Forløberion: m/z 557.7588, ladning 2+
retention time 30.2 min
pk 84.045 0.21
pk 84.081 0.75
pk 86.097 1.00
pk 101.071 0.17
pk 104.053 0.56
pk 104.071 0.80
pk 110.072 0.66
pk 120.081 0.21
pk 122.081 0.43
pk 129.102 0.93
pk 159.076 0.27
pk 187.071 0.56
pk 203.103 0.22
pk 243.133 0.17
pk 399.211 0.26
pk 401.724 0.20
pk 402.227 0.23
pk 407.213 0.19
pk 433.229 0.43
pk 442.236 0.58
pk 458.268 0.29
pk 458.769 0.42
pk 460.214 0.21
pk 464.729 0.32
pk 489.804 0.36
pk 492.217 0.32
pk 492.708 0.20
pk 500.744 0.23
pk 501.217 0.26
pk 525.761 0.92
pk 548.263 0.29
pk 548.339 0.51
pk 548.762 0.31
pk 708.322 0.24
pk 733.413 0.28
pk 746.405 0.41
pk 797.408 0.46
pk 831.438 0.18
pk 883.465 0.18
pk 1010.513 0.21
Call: GEMPRHM(ox)QL
P(correct): 99%
PTMs: oxidation on M7
Error: -2.6 ppm
Intensity explained: 44%
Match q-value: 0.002
Protein: DNA replication licensing factor MCM5 (MCM5, P33992)
Location: 239-247
Organism: Homo sapiens
Residues whose order the peaks leave open: G1-E2, P4-H6, M7-Q8
Peak labels:
84.045 E-H2O immonium
86.097 L/I immonium
101.071 Q immonium
104.053 M immonium
110.072 H immonium
159.076 a2
187.071 b2
243.133 y2-NH3
399.211 y6^2+
464.729 y7^2+
492.217 b8^2+
525.761 parent-CH4SO^2+
548.762 parent-H2O^2+
708.322 b6
733.413 y6-CH4SO
797.408 y6

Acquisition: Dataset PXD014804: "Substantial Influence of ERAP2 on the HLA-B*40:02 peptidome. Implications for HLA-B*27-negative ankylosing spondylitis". Sample from Homo sapiens. Recorded for this sample: strain: HMy2.C1R transfected with HLA-B*40:02; material: B lymphoblastoid cells; extract: HLA class I-bound peptides (W6/32 immunoaffinity, acid elution). No enzymatic digestion preceded the measurement of these peptides. Which instrument and fragmentation? Q Exactive and HCD.